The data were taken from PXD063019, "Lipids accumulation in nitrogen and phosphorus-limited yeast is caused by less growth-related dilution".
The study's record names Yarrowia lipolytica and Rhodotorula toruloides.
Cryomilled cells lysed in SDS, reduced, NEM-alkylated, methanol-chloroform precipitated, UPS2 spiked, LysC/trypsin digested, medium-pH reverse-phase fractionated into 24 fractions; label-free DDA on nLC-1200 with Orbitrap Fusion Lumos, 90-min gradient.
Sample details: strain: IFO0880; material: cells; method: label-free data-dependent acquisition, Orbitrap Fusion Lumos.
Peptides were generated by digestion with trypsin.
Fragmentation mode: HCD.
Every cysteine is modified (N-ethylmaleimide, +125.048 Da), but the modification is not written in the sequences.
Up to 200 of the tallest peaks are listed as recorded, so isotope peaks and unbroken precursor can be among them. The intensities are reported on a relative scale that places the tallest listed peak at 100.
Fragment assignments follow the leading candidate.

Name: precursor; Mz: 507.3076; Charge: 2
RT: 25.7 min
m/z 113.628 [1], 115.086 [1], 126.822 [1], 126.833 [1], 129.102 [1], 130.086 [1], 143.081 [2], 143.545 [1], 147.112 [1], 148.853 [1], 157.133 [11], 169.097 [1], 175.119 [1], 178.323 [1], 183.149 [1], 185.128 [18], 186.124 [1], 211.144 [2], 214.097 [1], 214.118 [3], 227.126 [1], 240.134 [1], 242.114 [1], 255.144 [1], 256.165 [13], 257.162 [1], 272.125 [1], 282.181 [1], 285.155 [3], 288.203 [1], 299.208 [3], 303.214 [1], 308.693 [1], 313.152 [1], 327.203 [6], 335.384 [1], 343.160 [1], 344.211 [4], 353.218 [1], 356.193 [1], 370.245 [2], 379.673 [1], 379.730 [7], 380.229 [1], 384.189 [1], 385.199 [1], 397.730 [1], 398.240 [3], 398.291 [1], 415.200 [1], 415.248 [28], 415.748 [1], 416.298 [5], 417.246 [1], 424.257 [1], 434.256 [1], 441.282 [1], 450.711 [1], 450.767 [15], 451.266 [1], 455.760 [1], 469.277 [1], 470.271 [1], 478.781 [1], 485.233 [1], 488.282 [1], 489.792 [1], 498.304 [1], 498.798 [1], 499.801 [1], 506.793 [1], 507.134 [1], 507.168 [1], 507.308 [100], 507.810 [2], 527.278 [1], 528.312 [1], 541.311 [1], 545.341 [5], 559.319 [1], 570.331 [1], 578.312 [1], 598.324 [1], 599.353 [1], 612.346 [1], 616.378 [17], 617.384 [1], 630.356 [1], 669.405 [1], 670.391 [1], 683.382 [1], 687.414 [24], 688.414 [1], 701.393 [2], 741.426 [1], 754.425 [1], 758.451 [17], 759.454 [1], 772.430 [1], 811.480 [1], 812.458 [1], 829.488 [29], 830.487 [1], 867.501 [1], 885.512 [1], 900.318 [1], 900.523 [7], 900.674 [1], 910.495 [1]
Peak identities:
int. AA-CO 115.09
y1-H2O 129.10
y1-NH3 130.09
int. AA 143.08
y1 147.11
a2 157.13
b2 185.13
int. AAA 214.12
b3 256.17
int. AAE 272.13
int. AAAA 285.16
a4 299.21
y2 303.21
y5++ 308.69
b4 327.20
int. AAAE 343.16
y6++ 344.21
a5 370.25
y7++ 379.73
y7++ iso1 380.23
b5 398.24
y8++ 415.25
y8++ iso1 415.75
y3 416.30
b9++ 434.26
a6 441.28
y9++ 450.77
y9++ iso1 451.27
b6 469.28
int. AELR 470.27
p-H2O++ 498.30
p-NH3++ 498.80
p++ 507.31
p++ iso1 507.81
y4-NH3 528.31
y4 545.34
b7 598.32
y5-NH3 599.35
y5 616.38
y5 iso1 617.38
y6-H2O 669.41
y6-NH3 670.39
y6 687.41
y6 iso1 688.41
y7-NH3 741.43
y7 758.45
y7 iso1 759.45
y8-H2O 811.48
y8-NH3 812.46
y8 829.49
y8 iso1 830.49
b9 867.50
y9 900.52
ID: LAAAAAELRK 0.99
Calculated monoisotopic mass: 1012.6029 Da; Precursor error: -2.2 ppm; Order taken from the database: none